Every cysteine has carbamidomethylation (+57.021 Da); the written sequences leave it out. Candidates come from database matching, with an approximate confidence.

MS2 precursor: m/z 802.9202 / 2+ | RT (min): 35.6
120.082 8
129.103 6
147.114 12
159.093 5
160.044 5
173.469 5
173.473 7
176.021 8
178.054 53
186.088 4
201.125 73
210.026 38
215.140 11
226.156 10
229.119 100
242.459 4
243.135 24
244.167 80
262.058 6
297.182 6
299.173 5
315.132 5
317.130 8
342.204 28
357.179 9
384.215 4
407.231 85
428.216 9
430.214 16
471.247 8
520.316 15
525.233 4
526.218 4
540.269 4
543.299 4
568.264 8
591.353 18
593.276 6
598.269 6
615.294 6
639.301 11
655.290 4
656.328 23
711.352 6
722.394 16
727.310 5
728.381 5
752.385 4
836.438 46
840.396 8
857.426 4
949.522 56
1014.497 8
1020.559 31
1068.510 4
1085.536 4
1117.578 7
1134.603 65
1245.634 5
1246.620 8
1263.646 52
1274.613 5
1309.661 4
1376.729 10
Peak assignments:
m/z 147.114: y1 +K
m/z 244.167: y2 +P
m/z 407.231: y3 +Y
m/z 520.316: y4 +I
m/z 591.353: y5 +A
m/z 722.394: y6 +M
m/z 836.438: y7 +N
m/z 949.522: y8 +L
m/z 1020.559: y9 +A
m/z 1134.603: y10 +N
m/z 1263.646: y11 +E
m/z 1376.729: y12 +L
m/z 229.119: b2 +DL
m/z 342.204: b3 +L
m/z 471.247: b4 +E
m/z 656.328: b6 +NA
m/z 1014.497: b9 +LNM
m/z 1085.536: b10 +A
m/z 129.103: y1-H2O
m/z 226.156: y2-H2O
m/z 1117.578: y10-NH3
m/z 1245.634: y11-H2O
m/z 1246.620: y11-NH3
m/z 568.264: b5-NH3
m/z 639.301: b6-NH3
m/z 752.385: b7-NH3
m/z 1068.510: b10-NH3
m/z 201.125: a2
m/z 186.088: int NA
m/z 215.140: int LE-CO
m/z 243.135: int LE
m/z 299.173: int NAL
m/z 315.132: int ENA
m/z 317.130: int NMA
m/z 357.179: int LEN
m/z 428.216: int LENA
m/z 430.214: int ALNM
Peptide matches:
1) DLLENALNMAIYPK | confident
Modified residues: none | Precursor mass error: -1.3 ppm | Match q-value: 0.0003 | Species: Kuenenia stuttgartiensis | Measured neutral mass: 1603.826 Da

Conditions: The material is from Candidatus Kuenenia stuttgartensis. Experimental condition: run type: fraction series; strain: CSTR1; material: cell extract; extract: size exclusion fraction F3 (0.5 mL); fraction: F3. Digestion protease: trypsin. Mass spectrometer Orbitrap Fusion, fragmentation HCD.